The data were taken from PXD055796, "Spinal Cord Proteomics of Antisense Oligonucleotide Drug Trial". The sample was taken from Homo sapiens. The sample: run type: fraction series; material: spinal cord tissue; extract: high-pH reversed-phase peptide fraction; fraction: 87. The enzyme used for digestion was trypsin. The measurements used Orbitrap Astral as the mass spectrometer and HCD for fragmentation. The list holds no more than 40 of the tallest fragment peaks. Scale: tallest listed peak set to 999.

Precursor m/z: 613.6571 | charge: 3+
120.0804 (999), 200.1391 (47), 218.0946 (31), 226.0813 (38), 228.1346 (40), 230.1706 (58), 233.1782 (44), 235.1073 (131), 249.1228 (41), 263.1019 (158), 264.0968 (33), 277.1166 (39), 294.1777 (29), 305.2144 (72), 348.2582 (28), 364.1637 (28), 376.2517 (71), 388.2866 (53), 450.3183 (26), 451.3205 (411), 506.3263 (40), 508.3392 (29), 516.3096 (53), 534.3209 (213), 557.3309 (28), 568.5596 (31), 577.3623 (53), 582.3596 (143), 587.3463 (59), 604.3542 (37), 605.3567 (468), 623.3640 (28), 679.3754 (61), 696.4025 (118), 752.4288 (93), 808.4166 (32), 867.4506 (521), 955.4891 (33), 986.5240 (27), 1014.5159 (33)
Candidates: {"[TMTpro]-AGTAFDFENMK[TMTpro]": "99%"}
Mods: a TMTpro tag on the N-terminus and a TMTpro tag on K11
Mass error: -1.9 ppm
Explained intensity: 87%
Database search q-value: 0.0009
Source protein: Rab GDP dissociation inhibitor alpha (GDI1, P31150)
Residues: 425-435
Taxon: Homo sapiens
Neutral mass: 1837.949 Da
Matched peaks:
120.0804 999 imm F
200.1391 47 ?
218.0946 31 ?
226.0813 38 ?
228.1346 40 ?
230.1706 58 ?
233.1782 44 ?
235.1073 131 int(FD-CO)
249.1228 41 int(FE-CO)
263.1019 158 int(FD)
264.0968 33 ?
277.1166 39 int(FE)
294.1777 29 ?
305.2144 72 intact tag
348.2582 28 a1
364.1637 28 ?
376.2517 71 b1
388.2866 53 ?
450.3183 26 ?
451.3205 411 y1
506.3263 40 a3
508.3392 29 ?
516.3096 53 b3-H2O
534.3209 213 b3
557.3309 28 ?
568.5596 31 ?
577.3623 53 a4
582.3596 143 y2
587.3463 59 b4-H2O
604.3542 37 ?
605.3567 468 b4
623.3640 28 ?
679.3754 61 y3-NH3
696.4025 118 y3
752.4288 93 b5
808.4166 32 y4-NH3
867.4506 521 b6
955.4891 33 y5-NH3
986.5240 27 a7
1014.5159 33 b7